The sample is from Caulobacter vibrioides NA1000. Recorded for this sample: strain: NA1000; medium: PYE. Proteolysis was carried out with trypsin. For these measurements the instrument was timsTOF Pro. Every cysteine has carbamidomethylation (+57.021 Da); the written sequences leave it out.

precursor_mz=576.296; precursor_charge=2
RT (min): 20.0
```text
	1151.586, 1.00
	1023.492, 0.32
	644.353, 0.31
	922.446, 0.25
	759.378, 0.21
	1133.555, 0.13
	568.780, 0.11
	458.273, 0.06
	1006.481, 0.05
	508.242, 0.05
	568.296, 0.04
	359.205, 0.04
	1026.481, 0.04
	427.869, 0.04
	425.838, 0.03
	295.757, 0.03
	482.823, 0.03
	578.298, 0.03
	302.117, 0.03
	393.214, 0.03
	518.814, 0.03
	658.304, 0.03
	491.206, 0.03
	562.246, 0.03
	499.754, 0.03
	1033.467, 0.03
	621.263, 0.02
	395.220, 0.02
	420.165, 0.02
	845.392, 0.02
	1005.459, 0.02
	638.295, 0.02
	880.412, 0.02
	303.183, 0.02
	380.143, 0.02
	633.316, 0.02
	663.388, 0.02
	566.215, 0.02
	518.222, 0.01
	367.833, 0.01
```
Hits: {"KTYDWVSPR": "firm"}
Modified residues: none
Formula: C53H78N14O15
Calculated mass: 1150.5771 Da
Explained intensity: 70%
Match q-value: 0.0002
Organism: Caulobacter vibrioides
Specificity: one end was not made by the enzyme
Labelled peaks: 302.12 [int(DW)], 359.21 [y3], 393.21 [b3], 458.27 [y4], 508.24 [b4], 644.35 [y5], 759.38 [y6], 922.45 [y7], 1023.49 [y8], 1151.59 [parent]